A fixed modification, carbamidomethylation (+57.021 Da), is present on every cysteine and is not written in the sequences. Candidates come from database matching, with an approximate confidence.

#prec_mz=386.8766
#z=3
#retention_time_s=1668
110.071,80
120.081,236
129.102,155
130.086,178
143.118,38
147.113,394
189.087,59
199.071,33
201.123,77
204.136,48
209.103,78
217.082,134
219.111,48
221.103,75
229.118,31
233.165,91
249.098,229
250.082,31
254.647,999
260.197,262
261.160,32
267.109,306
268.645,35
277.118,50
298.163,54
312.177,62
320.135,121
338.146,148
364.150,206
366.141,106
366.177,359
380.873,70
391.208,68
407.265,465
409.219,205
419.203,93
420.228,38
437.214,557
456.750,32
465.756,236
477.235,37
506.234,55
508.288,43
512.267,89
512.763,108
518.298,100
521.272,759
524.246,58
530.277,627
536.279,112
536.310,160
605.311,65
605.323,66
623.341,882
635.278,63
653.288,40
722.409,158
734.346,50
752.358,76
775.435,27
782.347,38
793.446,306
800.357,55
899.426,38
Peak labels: 147.113 y1, 260.197 y2, 407.265 y3, 204.136 y3²⁺, 536.310 y4, 623.341 y5, 312.177 y5²⁺, 722.409 y6, 793.446 y7, 465.756 y8²⁺, 530.277 y9²⁺, 229.118 b2, 366.177 b3, 437.214 b4, 219.111 b4²⁺, 536.279 b5, 268.645 b5²⁺, 752.358 b7, 899.426 b8, 129.102 y1-H2O, 130.086 y1-NH3, 518.298 y4-H2O, 775.435 y7-H2O, 456.750 y8-H2O²⁺, 521.272 y9-H2O²⁺, 419.203 b4-H2O, 734.346 b7-H2O, 201.123 a2, 409.219 a4, 508.288 a5, 380.873 precursor-H2O³⁺, 189.087 internal-SE-CO, 199.071 internal-SE-H2O, 209.103 internal-HA, 217.082 internal-SE, 233.165 internal-FI-CO, 249.098 internal-EH-H2O, 261.160 internal-FI, 267.109 internal-EH, 277.118 internal-EF, 320.135 internal-EHA-H2O, 338.146 internal-EHA, 364.150 internal-SEF, 477.235 internal-SEFI, 110.071 immonium H, 120.081 immonium F
Matches:
* VEHAVSEFIK, probability 99%
Elemental formula: C53H83N13O16
Theoretical neutral mass: 1157.6081 Da
Share of listed intensity explained: 81%
Bonds covered: 9 of 9
Observed mass: 1157.608 Da

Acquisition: Sample conditions: run type: standard. Fragmented by HCD. Origin: chemical peptide synthesis.